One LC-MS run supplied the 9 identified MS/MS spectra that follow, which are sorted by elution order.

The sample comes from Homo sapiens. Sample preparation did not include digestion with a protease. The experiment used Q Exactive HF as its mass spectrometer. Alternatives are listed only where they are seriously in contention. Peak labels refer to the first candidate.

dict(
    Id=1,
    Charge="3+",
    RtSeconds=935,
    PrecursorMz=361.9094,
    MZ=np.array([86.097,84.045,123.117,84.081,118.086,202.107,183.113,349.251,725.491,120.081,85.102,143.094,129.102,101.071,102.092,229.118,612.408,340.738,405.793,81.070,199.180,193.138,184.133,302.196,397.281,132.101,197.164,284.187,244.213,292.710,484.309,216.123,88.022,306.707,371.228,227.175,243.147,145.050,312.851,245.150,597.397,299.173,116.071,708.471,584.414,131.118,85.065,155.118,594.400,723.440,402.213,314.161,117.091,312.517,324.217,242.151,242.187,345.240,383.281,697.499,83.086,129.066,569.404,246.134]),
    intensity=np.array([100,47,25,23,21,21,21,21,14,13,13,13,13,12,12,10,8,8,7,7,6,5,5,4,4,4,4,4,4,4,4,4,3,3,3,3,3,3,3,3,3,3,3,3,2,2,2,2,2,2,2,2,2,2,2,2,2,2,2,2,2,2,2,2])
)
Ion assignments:
| m/z | ion |
|---|---|
| 118.086 | y1 +V |
| 242.187 | b2 +KL |
| 612.408 | b5 +KEI |
| 306.707 | b5^2+ |
| 725.491 | b6 +L |
| 229.118 | y2-17 |
| 594.400 | b5-18 |
| 708.471 | b6-17 |
| 584.414 | a5 |
| 697.499 | a6 |
| 371.228 | int LKE |
| 484.309 | int LKEI |
| 84.045 | imm. E-18 |
| 84.081 | imm. K-17 |
| 86.097 | imm. L/I |
| 101.071 | imm. Q |
Suggested sequence: KLKEILLQV
Assignment confidence: 0.90
Elemental formula: C51H94N12O13; Calculated mass: 1082.7063 Da; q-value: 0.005

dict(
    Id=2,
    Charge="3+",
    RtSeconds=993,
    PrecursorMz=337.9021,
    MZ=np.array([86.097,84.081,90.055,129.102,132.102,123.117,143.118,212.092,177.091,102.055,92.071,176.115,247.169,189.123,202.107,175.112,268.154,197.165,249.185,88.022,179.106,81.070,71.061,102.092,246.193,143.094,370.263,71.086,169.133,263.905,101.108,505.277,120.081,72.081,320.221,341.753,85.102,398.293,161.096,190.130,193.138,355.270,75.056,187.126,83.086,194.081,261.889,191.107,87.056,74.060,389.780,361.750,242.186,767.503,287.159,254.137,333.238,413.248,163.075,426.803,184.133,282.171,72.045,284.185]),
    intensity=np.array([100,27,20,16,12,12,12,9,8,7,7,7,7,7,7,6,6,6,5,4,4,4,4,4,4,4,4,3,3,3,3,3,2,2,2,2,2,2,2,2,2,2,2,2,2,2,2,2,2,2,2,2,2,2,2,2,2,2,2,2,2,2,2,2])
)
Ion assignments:
| m/z | ion |
|---|---|
| 132.102 | y1 +I |
| 189.123 | y2 +G |
| 242.186 | b2 +KL |
| 355.270 | b3 +L |
| 169.133 | b3-18^2+ |
| 101.108 | a1 |
| 84.081 | imm. K-17 |
| 86.097 | imm. L/I |
| 87.056 | imm. N |
Suggested sequence: KLLKNLIGI
Assignment confidence: 0.85
Lower-ranked matches: anything else (0.15)
Elemental formula: C48H90N12O11; Calculated mass: 1010.6852 Da; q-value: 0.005

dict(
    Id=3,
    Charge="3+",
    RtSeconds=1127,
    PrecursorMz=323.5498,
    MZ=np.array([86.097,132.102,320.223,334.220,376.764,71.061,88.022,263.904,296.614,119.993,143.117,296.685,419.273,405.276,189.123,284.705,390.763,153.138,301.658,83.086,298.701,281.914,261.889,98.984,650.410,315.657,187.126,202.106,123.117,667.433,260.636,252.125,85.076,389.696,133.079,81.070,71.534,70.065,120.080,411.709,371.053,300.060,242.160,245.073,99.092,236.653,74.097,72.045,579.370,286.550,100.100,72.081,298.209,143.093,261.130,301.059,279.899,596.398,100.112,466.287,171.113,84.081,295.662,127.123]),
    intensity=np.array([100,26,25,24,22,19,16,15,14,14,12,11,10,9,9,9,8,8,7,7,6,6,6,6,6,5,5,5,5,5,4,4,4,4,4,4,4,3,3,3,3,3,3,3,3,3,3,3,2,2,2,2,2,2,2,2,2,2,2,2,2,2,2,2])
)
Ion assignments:
| m/z | ion |
|---|---|
| 132.102 | y1 +L |
| 189.123 | y2 +G |
| 242.160 | b4^2+ |
| 596.398 | b5 +L |
| 298.701 | b5^2+ |
| 667.433 | b6 +A |
| 334.220 | b6^2+ |
| 390.763 | b7^2+ +L |
| 419.273 | b8^2+ +G |
| 171.113 | y2-18 |
| 466.287 | b4-17 |
| 579.370 | b5-17 |
| 650.410 | b6-17 |
| 298.209 | int LAL |
| 86.097 | imm. L/I |
Suggested sequence: RRLGLALGL
Assignment confidence: 0.90
Elemental formula: C43H81N15O10; Calculated mass: 967.6291 Da

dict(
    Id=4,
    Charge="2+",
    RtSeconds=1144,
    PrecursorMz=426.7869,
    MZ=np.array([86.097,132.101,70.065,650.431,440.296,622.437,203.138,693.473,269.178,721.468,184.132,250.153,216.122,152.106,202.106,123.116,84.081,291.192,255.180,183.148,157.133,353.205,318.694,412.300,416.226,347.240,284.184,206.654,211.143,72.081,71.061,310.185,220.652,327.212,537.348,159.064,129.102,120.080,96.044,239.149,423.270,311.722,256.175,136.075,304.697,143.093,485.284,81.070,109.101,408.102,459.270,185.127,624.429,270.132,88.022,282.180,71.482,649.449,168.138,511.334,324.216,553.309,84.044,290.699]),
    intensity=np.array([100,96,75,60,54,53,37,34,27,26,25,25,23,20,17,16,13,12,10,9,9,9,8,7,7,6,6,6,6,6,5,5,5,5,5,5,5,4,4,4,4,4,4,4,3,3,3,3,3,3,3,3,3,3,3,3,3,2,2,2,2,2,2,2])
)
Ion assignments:
| m/z | ion |
|---|---|
| 132.101 | y1 +L |
| 203.138 | y2 +A |
| 256.175 | b2 +VR |
| 327.212 | b3 +A |
| 440.296 | b4 +L |
| 220.652 | b4^2+ |
| 537.348 | b5 +P |
| 269.178 | b5^2+ |
| 650.431 | b6 +L |
| 721.468 | b7 +A |
| 185.127 | y2-18 |
| 239.149 | b2-17 |
| 310.185 | b3-17 |
| 423.270 | b4-17 |
| 412.300 | a4 |
| 622.437 | a6 |
| 693.473 | a7 |
| 183.148 | int LP-28 |
| 211.143 | int LP |
| 282.180 | int ALP |
| 70.065 | imm. P |
| 72.081 | imm. V |
| 86.097 | imm. L/I |
Suggested sequence: VRALPLAL
Assignment confidence: 0.98
Elemental formula: C40H73N11O9; Calculated mass: 851.5593 Da; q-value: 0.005

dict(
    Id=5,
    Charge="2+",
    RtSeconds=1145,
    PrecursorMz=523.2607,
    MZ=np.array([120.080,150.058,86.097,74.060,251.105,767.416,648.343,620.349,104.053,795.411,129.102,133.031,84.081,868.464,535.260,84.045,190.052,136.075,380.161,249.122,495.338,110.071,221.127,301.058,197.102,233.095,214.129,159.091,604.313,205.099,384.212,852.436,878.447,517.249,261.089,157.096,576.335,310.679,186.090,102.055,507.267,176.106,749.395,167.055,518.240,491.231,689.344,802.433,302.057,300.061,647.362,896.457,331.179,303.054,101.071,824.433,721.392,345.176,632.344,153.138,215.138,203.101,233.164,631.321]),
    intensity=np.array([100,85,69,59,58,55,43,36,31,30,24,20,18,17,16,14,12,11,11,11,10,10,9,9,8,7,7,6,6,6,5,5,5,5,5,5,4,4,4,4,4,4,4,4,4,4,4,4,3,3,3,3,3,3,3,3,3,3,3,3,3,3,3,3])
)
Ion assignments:
| m/z | ion |
|---|---|
| 150.058 | y1 +M |
| 251.105 | y2 +T |
| 214.129 | b2 +GR |
| 535.260 | b5 +YGT |
| 648.343 | b6 +L |
| 795.411 | b7 +F |
| 896.457 | b8 +T |
| 233.095 | y2-18 |
| 380.161 | y3-18 |
| 197.102 | b2-17 |
| 517.249 | b5-18 |
| 631.321 | b6-17 |
| 878.447 | b8-18 |
| 507.267 | a5 |
| 620.349 | a6 |
| 767.416 | a7 |
| 868.464 | a8 |
| 215.138 | int TL |
| 221.127 | int FT-28 |
| 249.122 | int FT |
| 74.060 | imm. T |
| 86.097 | imm. L/I |
| 104.053 | imm. M |
| 120.080 | imm. F |
| 136.075 | imm. Y |
Suggested sequence: GRYGTLFTM
Assignment confidence: 0.99
Elemental formula: C47H72N12O13S; Calculated mass: 1044.5063 Da; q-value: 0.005

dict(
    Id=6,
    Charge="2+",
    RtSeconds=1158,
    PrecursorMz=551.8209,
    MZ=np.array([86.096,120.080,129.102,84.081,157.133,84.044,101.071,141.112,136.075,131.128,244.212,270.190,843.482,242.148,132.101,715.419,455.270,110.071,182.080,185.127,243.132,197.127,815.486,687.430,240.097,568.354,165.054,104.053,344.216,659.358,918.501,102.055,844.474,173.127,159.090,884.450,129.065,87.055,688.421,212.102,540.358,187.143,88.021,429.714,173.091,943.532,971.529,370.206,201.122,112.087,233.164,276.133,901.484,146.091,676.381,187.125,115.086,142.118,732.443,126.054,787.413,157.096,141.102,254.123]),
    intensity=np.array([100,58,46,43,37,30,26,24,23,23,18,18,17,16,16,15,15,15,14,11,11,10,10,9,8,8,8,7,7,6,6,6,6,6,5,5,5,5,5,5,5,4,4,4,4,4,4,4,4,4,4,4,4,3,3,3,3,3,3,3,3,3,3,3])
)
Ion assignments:
| m/z | ion |
|---|---|
| 132.101 | y1 +I |
| 918.501 | y7 |
| 185.127 | b2 +AL |
| 455.270 | b4 +NR |
| 568.354 | b5 +L |
| 715.419 | b6 +F |
| 843.482 | b7 +Q |
| 971.529 | b8 +Q |
| 242.148 | y2-18 |
| 243.132 | y2-17 |
| 370.206 | y3-18 |
| 901.484 | y7-17 |
| 157.133 | a2 |
| 540.358 | a5 |
| 687.430 | a6 |
| 815.486 | a7 |
| 84.044 | imm. Q-17 |
| 86.096 | imm. L/I |
| 87.055 | imm. N |
| 101.071 | imm. Q |
| 112.087 | imm. R-17 |
| 120.080 | imm. F |
Suggested sequence: ALNRLFQQI
Assignment confidence: 0.99
Elemental formula: C50H83N15O13; Calculated mass: 1101.6295 Da; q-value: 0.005

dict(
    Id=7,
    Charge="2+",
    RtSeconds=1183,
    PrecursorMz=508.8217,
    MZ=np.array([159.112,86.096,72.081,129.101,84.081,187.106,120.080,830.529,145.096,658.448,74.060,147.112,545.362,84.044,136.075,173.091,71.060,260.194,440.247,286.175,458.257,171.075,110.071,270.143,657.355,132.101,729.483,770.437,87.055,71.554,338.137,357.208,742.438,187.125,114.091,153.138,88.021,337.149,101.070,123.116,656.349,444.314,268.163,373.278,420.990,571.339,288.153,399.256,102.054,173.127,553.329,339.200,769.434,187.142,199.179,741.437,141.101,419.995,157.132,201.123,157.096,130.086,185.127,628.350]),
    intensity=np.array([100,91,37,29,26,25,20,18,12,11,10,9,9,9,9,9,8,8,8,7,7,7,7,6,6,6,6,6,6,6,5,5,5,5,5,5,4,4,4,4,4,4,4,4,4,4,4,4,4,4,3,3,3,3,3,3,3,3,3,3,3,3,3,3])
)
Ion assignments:
| m/z | ion |
|---|---|
| 147.112 | y1 +K |
| 260.194 | y2 +L |
| 373.278 | y3 +I |
| 444.314 | y4 +A |
| 545.362 | y5 +T |
| 658.448 | y6 +L |
| 729.483 | y7 +A |
| 830.529 | y8 +T |
| 187.106 | b2 +SV |
| 288.153 | b3 +T |
| 129.101 | y1-18 |
| 130.086 | y1-17 |
| 270.143 | b3-18 |
| 159.112 | a2 |
| 145.096 | int TA-28 |
| 157.132 | int AL-28 |
| 173.091 | int TA |
| 173.127 | int VT-28 |
| 185.127 | int AL |
| 201.123 | int VT |
| 268.163 | int TAL-18 |
| 286.175 | int TAL |
| 399.256 | int LTAI |
| 72.081 | imm. V |
| 74.060 | imm. T |
| 84.081 | imm. K-17 |
| 86.096 | imm. L/I |
Suggested sequence: SVTALTAILK
Assignment confidence: 0.99
Elemental formula: C46H85N11O14; Calculated mass: 1015.6277 Da; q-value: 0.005

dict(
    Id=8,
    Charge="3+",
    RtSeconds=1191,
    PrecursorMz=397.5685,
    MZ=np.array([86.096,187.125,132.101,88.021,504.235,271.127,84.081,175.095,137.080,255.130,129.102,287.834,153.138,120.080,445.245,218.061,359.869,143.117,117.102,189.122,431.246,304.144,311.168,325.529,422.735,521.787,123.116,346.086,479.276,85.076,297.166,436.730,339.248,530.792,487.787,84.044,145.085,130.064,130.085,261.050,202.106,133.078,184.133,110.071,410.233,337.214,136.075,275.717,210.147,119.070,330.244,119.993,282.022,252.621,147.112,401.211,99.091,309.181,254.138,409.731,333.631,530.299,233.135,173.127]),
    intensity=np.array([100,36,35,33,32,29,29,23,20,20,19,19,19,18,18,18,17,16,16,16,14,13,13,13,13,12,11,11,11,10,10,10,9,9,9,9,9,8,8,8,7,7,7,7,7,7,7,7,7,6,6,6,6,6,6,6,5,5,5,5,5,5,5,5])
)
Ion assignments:
| m/z | ion |
|---|---|
| 132.101 | y1 +L |
| 189.122 | y2 +G |
| 409.731 | b5^2+ |
| 445.245 | b6^2+ +A |
| 530.299 | b8^2+ +LG |
| 401.211 | b5-17^2+ |
| 436.730 | b6-17^2+ |
| 521.787 | b8-17^2+ |
| 86.096 | imm. L/I |
| 136.075 | imm. Y |
Suggested sequence: RRRYWALGL
Assignment confidence: 0.90
Elemental formula: C55H87N19O11; Calculated mass: 1189.6832 Da; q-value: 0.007

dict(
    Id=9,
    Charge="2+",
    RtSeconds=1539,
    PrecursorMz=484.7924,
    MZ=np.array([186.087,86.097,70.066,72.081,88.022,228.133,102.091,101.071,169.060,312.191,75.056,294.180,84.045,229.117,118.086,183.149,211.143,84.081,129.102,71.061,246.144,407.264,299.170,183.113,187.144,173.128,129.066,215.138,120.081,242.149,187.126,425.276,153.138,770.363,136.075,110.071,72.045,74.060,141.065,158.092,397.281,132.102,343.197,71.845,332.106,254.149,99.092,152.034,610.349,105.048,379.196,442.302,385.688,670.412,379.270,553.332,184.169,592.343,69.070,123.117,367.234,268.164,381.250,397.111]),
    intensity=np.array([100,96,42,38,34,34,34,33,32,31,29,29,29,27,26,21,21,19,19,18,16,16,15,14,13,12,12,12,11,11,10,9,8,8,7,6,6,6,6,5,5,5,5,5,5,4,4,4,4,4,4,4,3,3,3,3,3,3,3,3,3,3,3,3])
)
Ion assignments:
| m/z | ion |
|---|---|
| 118.086 | y1 +V |
| 246.144 | y2 +Q |
| 670.412 | y6 |
| 186.087 | b2 +GQ |
| 299.170 | b3 +L |
| 610.349 | b6 +PIT |
| 228.133 | y2-18 |
| 229.117 | y2-17 |
| 169.060 | b2-17 |
| 379.196 | b4-17 |
| 592.343 | b6-18 |
| 158.092 | a2 |
| 183.149 | int LP-28 |
| 187.144 | int IT-28 |
| 211.143 | int LP |
| 215.138 | int IT |
| 242.149 | int QL |
| 294.180 | int PIT-18 |
| 312.191 | int PIT |
| 343.197 | int TIQ |
| 425.276 | int LPIT |
| 553.332 | int PITIQ |
| 70.066 | imm. P |
| 72.081 | imm. V |
| 74.060 | imm. T |
| 84.045 | imm. Q-17 |
| 86.097 | imm. L/I |
| 101.071 | imm. Q |
Suggested sequence: GQLPITIQV
Assignment confidence: 0.85
Lower-ranked matches: anything else (0.15)
Elemental formula: C44H77N11O13; Calculated mass: 967.5702 Da; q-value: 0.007